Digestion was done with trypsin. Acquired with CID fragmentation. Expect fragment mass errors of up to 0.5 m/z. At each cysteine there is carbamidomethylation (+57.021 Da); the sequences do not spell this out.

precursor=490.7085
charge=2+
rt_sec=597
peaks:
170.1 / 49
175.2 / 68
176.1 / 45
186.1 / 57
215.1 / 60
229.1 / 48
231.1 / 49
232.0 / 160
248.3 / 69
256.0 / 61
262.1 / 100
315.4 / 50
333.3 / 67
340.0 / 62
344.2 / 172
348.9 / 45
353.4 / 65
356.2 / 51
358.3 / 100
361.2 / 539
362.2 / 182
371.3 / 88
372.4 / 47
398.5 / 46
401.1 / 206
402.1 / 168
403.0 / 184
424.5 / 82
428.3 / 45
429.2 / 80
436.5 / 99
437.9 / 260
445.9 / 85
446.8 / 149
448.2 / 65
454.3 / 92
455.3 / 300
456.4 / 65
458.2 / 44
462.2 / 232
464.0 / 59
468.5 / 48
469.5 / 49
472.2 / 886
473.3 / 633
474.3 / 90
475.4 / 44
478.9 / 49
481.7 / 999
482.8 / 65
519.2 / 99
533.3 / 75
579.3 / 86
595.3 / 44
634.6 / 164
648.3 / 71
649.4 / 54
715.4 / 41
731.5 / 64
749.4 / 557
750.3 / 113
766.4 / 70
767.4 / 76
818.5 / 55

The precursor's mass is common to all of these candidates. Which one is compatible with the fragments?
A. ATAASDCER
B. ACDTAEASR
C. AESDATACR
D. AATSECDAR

B: ACDTAEASR.

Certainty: 0.99
Peaks accounted for: 175.2 (y1), 232.0 (b2), 262.1 (y2), 333.3 (y3), 448.2 (b4), 455.3 (y8^2), 462.2 (y4), 481.7 (precursor-H2O^2), 519.2 (b5), 533.3 (y5), 648.3 (b6), 749.4 (y7), 750.3 (y7 M+1)